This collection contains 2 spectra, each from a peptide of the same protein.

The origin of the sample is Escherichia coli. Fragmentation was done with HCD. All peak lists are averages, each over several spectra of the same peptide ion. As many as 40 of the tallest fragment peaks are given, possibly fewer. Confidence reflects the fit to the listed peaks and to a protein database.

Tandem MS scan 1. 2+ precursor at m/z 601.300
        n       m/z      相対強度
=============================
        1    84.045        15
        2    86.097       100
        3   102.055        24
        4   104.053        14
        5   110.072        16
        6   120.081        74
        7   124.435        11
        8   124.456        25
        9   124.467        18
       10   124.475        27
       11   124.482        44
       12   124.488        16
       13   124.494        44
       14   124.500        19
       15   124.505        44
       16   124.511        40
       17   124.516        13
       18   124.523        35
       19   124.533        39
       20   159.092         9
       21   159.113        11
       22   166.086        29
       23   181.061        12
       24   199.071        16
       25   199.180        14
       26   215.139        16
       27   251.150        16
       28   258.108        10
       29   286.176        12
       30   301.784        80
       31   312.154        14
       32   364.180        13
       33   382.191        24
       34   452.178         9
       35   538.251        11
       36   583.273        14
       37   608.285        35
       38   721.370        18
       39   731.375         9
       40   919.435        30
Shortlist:
- HLMPELESVF (0.99)
Fragment ions: 166.086 is y(1)+; 251.150 is b(2)+; 382.191 is b(3)+; 608.285 is b(5)+; 721.370 is b(6)+; 364.180 is b(3)-H2O+; 919.435 is b(8)-H2O+; 84.045 is E-H2O immonium; 86.097 is L/I immonium; 102.055 is E immonium; 104.053 is M immonium; 110.072 is H immonium; 120.081 is F immonium

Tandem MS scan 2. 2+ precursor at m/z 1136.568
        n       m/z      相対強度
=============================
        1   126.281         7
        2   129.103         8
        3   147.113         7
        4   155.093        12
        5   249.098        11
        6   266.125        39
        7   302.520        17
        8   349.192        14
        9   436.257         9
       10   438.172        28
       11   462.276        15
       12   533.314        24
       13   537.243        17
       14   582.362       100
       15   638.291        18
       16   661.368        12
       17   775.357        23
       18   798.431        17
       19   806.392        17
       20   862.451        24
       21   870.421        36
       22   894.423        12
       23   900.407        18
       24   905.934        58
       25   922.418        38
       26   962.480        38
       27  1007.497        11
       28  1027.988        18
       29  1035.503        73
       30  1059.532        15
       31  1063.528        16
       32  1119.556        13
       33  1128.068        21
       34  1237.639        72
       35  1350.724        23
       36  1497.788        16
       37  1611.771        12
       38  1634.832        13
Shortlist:
- HQGDVTHFLPENVHQALMAK (0.99)
Fragment ions: 147.113 is y(1)+; 349.192 is y(3)+; 462.276 is y(4)+; 533.314 is y(5)+; 661.368 is y(6)+; 798.431 is y(7)+; 1237.639 is y(11)+; 1350.724 is y(12)+; 1497.788 is y(13)+; 1634.832 is y(14)+; 266.125 is b(2)+; 438.172 is b(4)+; 537.243 is b(5)+; 638.291 is b(6)+; 775.357 is b(7)+; 922.418 is b(8)+; 1035.503 is b(9)+; 1611.771 is b(14)+; 806.392 is b(14)++; 870.421 is b(15)++; 905.934 is b(16)++; 962.480 is b(17)++; 1027.988 is b(18)++; 1063.528 is b(19)++; 129.103 is y(1)-H2O+; 1059.532 is y(19)-NH3++; 249.098 is b(2)-NH3+; 894.423 is a(8)+; 1007.497 is a(9)+; 1128.068 is p-NH3++

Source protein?
Phosphopantetheine adenylyltransferase (coaD, P0A6I6).

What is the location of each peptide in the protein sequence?
HLMPELESVF (108-117), HQGDVTHFLPENVHQALMAK (138-157).

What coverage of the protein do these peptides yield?
Residues covered: 30; residues in the protein: 159; coverage: 19%.